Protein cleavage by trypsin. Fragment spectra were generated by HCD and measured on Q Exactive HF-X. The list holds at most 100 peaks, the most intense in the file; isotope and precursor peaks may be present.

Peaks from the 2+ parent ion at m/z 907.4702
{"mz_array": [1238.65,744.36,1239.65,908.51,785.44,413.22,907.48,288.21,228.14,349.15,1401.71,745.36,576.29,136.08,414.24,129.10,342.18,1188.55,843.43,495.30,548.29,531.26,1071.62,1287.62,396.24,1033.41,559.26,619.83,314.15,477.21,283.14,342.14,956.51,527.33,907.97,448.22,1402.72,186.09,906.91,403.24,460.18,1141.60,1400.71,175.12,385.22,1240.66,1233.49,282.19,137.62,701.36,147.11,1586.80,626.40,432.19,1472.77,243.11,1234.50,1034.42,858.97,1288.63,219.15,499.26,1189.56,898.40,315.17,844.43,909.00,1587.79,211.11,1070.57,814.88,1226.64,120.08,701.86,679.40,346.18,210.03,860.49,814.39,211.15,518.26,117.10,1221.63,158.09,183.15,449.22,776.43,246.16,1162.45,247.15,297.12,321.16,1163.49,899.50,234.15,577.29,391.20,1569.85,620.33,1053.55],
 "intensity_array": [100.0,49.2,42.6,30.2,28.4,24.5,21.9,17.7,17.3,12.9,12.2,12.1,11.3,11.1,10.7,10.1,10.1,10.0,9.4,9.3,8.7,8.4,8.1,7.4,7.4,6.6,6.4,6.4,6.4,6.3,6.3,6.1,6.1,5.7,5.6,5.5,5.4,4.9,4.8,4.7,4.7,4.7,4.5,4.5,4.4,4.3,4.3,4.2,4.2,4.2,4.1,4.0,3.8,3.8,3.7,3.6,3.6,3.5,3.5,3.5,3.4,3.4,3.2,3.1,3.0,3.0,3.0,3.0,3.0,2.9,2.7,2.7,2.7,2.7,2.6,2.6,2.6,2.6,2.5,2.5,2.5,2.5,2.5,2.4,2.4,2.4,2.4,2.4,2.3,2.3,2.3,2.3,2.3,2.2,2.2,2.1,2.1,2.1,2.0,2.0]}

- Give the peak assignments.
  y11 1238.65, y6 744.36, y11 13C 1239.65, b4 413.22, y2 288.21, b2 228.14, int(NAY) 349.15, y12 1401.71, y6 13C 745.36, b5 576.29, Imm-Y 136.08, b3 342.18, y7 843.43, int(PGQLV) 495.30, a5 548.29, b5-NH3 559.26, y11^2+ 619.83, int(QNA) 314.15, int(QNAY) 477.21, int(PGQ) 283.14, y8 956.51, y12 13C 1402.72, int(NA) 186.09, y3 403.24, y10 1141.60, y1 175.12, y3-H2O 385.22, y11 13C2 1240.66, y12^2+ 701.36, y14 1586.80, int(QN) 243.11, y7 13C 844.43, b2-NH3 211.11, b10 1070.57, y12^2+ 13C 701.86, y4 518.26, y11-NH3 1221.63, y1-NH3 158.09, b5 13C 577.29, y11^2+ 13C 620.33, b10-NH3 1053.55

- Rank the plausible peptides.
  VQNAYPGQLVPEDDIR (0.99)